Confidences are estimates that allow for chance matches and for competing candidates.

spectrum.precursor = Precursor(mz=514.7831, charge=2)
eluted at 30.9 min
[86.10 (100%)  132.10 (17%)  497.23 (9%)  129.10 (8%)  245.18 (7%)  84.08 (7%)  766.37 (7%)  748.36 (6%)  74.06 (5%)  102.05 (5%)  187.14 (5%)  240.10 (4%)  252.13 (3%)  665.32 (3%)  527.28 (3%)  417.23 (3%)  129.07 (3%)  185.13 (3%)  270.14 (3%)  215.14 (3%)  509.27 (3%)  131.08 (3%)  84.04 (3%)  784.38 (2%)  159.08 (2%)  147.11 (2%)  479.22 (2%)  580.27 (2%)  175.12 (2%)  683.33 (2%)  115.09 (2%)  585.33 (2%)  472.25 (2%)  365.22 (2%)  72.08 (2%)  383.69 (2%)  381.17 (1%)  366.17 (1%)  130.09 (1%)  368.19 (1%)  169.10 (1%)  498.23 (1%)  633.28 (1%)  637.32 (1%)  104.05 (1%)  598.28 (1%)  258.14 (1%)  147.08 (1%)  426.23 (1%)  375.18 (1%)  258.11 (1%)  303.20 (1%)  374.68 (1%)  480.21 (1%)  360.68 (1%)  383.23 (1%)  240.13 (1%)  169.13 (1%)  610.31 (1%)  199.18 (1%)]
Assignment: EQKEPATII
How sure: high
Mods: none | Elemental formula: C45H77N11O16 | Monoisotopic mass: 1027.5550 Da | Error: -3.2 ppm | Backbone bonds with an ion: 4 of 8 | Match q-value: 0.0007 | From protein: Peptide deformylase (def, A0A0K2GCZ5) | Neutral mass: 1027.552 Da
Fragment annotation:
y1 132.10
y2 245.18
b2 258.11
b6 683.33
b7 784.38
b2-H2O 240.10
b3-H2O 368.19
b4-H2O 497.23
b6-H2O 665.32
b7-H2O 766.37
b7-H2O++ 383.69
a1 102.05
int. PA 169.10
int. TI-CO 187.14
int. TI 215.14
int. KE-H2O 240.13
int. PAT-H2O 252.13
int. KE 258.14
int. PAT 270.14
int. PATI 383.23
int. KEPA 426.23
imm. T 74.06
imm. E-H2O 84.04
imm. K-NH3 84.08
imm. L/I 86.10

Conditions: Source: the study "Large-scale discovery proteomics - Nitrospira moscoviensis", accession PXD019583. The specimen is from Nitrospira moscoviensis. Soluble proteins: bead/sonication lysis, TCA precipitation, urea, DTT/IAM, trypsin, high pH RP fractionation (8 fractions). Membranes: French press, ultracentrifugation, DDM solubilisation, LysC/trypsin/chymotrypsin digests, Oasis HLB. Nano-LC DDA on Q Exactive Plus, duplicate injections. Conditions of this sample: run type: fraction series; strain: M-1; genome: NZ_CP011801.1; material: cells; medium: NOB mineral salts medium with nitrite; setting: membrane bioreactor, steady state; extract: soluble protein fraction, high pH reversed-phase fractionated; fraction: high pH fraction 2. The peptides result from digestion with trypsin.